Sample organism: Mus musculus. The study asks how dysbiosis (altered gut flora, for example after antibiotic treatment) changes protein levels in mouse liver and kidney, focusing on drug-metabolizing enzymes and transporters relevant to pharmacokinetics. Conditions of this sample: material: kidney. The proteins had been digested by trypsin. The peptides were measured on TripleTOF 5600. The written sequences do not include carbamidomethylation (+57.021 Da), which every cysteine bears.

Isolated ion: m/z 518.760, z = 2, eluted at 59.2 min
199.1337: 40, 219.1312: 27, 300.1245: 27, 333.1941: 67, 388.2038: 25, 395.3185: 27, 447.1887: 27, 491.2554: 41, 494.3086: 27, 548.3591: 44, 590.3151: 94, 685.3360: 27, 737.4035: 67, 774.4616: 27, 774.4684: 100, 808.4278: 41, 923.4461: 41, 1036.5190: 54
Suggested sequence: (+42.01)-ADAFVGTWK
Chance of being right: 0.99
Elemental formula: C49H69N11O14
Monoisotopic mass: 1035.5025 Da
Bonds covered: 6 of 8
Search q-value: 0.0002
Organism: Mus musculus
Measured neutral mass: 1035.505 Da
Order not shown by the fragments: G6-T7, W8-K9
Fragment assignments: 333.1941 [y(2)] | 737.4035 [y(6)] | 1036.5190 [parent] | 923.4461 [y(8)] | 491.2554 [y(4)] | 808.4278 [y(7)] | 300.1245 [b(3)] | 447.1887 [b(4)]